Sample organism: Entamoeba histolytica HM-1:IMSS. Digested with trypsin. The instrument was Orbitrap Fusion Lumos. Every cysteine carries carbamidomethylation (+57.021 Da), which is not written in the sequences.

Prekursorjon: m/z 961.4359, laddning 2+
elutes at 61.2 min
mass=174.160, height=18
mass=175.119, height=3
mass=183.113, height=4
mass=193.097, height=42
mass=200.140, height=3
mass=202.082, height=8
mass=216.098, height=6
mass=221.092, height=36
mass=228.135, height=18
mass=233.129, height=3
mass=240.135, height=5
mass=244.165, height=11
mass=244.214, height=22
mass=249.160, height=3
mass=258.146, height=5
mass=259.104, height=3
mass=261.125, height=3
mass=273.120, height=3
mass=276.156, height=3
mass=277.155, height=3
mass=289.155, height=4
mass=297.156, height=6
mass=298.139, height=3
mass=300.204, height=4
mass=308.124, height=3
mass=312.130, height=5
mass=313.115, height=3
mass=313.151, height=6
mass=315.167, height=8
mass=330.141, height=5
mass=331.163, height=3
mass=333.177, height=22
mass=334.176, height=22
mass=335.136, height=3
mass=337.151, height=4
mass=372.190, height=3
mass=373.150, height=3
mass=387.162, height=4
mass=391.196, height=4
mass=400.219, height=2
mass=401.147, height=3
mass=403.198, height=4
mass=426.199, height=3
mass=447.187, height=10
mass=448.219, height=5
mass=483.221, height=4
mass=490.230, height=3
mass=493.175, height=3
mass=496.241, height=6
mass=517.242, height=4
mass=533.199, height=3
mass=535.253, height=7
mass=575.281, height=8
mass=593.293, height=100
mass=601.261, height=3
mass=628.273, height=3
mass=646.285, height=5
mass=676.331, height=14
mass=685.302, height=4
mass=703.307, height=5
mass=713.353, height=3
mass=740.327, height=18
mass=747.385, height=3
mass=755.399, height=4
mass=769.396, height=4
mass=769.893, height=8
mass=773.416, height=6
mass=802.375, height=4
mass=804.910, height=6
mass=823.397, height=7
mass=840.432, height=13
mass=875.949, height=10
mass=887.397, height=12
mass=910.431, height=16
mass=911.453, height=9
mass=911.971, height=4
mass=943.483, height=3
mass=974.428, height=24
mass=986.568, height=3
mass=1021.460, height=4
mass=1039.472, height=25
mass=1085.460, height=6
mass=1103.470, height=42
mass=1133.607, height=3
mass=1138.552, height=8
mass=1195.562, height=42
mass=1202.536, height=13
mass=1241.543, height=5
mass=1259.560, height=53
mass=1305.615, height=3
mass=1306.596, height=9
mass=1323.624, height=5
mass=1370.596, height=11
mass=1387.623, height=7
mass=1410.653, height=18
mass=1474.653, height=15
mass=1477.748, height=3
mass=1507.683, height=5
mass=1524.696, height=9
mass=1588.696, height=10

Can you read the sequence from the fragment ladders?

Charge 2+ and m/z 961.4359 put the neutral mass of the precursor at 1920.857 Da.

y ions: C-terminus first, starting mass water plus a proton (19.018):
y2 276.156: +257.138 = a gap that may be E + K, or R + T (this step gives no order)
y3 333.177: +57.021 = G
y4 496.241: +163.064 = Y
y5 593.293: +97.052 = P
y6 740.327: +147.034 = M(+15.99)
y7 887.397: +147.070 = F
y8 974.428: +87.031 = S
y9 1103.470: +129.042 = E
y10 1202.536: +99.066 = V
y11 1259.560: +57.024 = G
y12 1387.623: +128.063 = Q
y13 1474.653: +87.030 = S
y14 1588.696: +114.043 = N
Remaining mass between the last y ion and MH+: 333.17 = a gap, not read here

b series, N-terminal end first, starting from the mass of a proton (1.007):
b2 221.092: +220.085 = a gap that may be G + Y (this step gives no order)
b3 334.176: +113.084 = L/I
b4 448.219: +114.043 = N
b5 535.253: +87.034 = S

These steps get as far as {220.085}LNSQGVESFM[Oxidation]PYG{257.138}, leaving the gaps open. L = Leu or Ile.

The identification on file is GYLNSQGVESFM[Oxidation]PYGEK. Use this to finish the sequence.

GY accounts for the 220.085 gap (calc. 220.085).
EK accounts for the 257.138 gap (calc. 257.138).
Calculated mass 1920.856 Da; observed 1920.857 Da.

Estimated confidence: almost certain, 99%
Labelled peaks: 276.156 is y2 +EK; 333.177 is y3 +G; 496.241 is y4 +Y; 593.293 is y5 +P; 740.327 is y6 +M[Oxidation]; 887.397 is y7 +F; 974.428 is y8 +S; 1103.470 is y9 +E; 1202.536 is y10 +V; 1259.560 is y11 +G; 1387.623 is y12 +Q; 1474.653 is y13 +S; 1588.696 is y14 +N; 221.092 is b2 +GY; 334.176 is b3 +L; 448.219 is b4 +N; 535.253 is b5 +S; 258.146 is y2-H2O; 315.167 is y3-H2O; 575.281 is y5-H2O; 676.331 is y6-CH4SO; 823.397 is y7-CH4SO; 910.431 is y8-CH4SO; 1039.472 is y9-CH4SO; 1085.460 is y9-H2O; 1195.562 is y11-CH4SO; 1241.543 is y11-H2O; 1323.624 is y12-CH4SO; 1370.596 is y12-NH3; 685.302 is y12-H2O²⁺; 1410.653 is y13-CH4SO; 1524.696 is y14-CH4SO; 517.242 is b5-H2O; 646.285 is b6-NH3; 703.307 is b7-NH3; 802.375 is b8-NH3; 193.097 is a2; 200.140 is int. LN-CO; 202.082 is int. NS; 216.098 is int. SQ; 228.135 is int. LN; 233.129 is int. PY-CO; 249.160 is int. YL-CO; 261.125 is int. PY; 273.120 is int. SQG; 277.155 is int. YL; 312.130 is int. NSQ-H2O; 330.141 is int. NSQ; 372.190 is int. SQGV; 387.162 is int. NSQG; 391.196 is int. YLN; 447.187 is int. PYGE